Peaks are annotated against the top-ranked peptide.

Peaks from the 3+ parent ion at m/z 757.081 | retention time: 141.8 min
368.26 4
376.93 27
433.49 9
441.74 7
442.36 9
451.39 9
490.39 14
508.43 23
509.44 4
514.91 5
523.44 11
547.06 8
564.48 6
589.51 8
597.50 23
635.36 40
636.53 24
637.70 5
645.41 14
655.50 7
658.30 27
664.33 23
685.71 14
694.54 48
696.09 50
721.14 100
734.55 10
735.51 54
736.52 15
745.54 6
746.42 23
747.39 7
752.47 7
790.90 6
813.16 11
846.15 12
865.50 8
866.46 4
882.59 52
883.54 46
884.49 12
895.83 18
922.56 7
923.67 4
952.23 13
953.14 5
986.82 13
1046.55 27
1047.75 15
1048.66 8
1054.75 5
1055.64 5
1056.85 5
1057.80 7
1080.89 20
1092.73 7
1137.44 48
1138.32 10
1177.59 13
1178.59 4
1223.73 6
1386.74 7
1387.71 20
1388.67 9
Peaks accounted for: 442.36 (y7++ or y4-NH3+), 490.39 (b6++), 514.91 (y8-H2O++), 523.44 (b2+), 547.06 (b7++), 589.51 (y9++), 645.41 (y5+), 694.54 (y11++), 735.51 (b4+), 736.52 (b4+ isotope), 746.42 (y6+), 747.39 (y6+ isotope), 813.16 (b11++), 882.59 (b5+), 883.54 (y7+), 884.49 (y7+ isotope), 1046.55 (y8+), 1092.73 (b7+), 1177.59 (y9+), 1178.59 (y9+ isotope), 1223.73 (b8+), 1386.74 (b9+), 1387.71 (y11+), 1388.67 (y11+ isotope)
Best match: (tmtpro)-FALVFPLMYHTWNGIR
Chance of being right: 0.99
Other contenders: none in contention
PTMs: a TMTpro tag on the N-terminus
Calculated mass: 2268.2202 Da
Bond coverage: 9 of 15
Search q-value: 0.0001
Taxon: Homo sapiens
Order not fixed by the main ion series: F1-A2, L3-V4, W12-R16

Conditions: Origin (species): Homo sapiens. Experimental condition: strain: HEK293T; material: cultured cells; extract: AHA-labelled newly synthesized proteins, streptavidin enrichment. Digested with trypsin. Precursors were fragmented using CID; instrument: Orbitrap Fusion Lumos. MS2 resolution: low (0.5 m/z tolerance).